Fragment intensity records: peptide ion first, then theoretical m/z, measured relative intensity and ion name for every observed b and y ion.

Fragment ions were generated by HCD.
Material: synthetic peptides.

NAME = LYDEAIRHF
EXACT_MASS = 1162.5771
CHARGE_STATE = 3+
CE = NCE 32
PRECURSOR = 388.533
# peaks
x=887.437 y=1000 y7+
x=643.367 y=983 y5+
x=772.410 y=825 y6+
x=572.330 y=580 y4+
x=459.246 y=433 y3+
x=166.086 y=432 y1+
x=303.145 y=294 y2+
x=444.222 y=191 y7++
x=322.187 y=132 y5++
x=386.709 y=120 y6++
x=525.754 y=77 y8++
//

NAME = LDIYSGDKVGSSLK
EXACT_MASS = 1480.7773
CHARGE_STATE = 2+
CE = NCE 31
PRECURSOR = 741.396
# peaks
x=977.526 y=1000 y10+
x=1140.589 y=671 y11+
x=627.340 y=668 y12++
x=342.202 y=578 b3+
x=570.798 y=559 y11++
x=229.118 y=558 b2+
x=890.494 y=556 y9+
x=147.113 y=369 y1+
x=684.854 y=351 y13++
x=491.282 y=267 y5+
x=590.351 y=157 y6+
x=489.267 y=157 y10++
x=833.473 y=134 y8+
x=260.197 y=130 y2+
x=718.446 y=113 y7+
x=1253.674 y=97 y12+
x=991.509 y=92 b9+
x=347.229 y=89 y3+
x=505.266 y=79 b4+
x=649.319 y=70 b6+
x=445.751 y=68 y9++
//

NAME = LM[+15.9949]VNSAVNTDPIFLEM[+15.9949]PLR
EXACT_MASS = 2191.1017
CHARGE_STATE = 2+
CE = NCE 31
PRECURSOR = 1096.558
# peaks
x=1131.623 y=1000 y9+
x=261.127 y=890 b2+
x=1461.741 y=576 y12+
x=385.256 y=338 y3+
x=360.195 y=278 b3+
x=921.486 y=278 y7+
x=1560.809 y=272 y13+
x=1246.650 y=258 y10+
x=1347.698 y=234 y11+
x=532.291 y=229 y4+
x=661.334 y=214 y5+
x=774.418 y=194 y6+
x=632.307 y=177 b6+
x=1631.846 y=152 y14+
x=474.238 y=129 b4+
x=175.119 y=122 y1+
x=1718.878 y=93 y15+
x=561.270 y=82 b5+
x=731.374 y=38 y12++
x=731.376 y=38 b7+
x=1832.921 y=38 y16+
x=845.419 y=25 b8+
//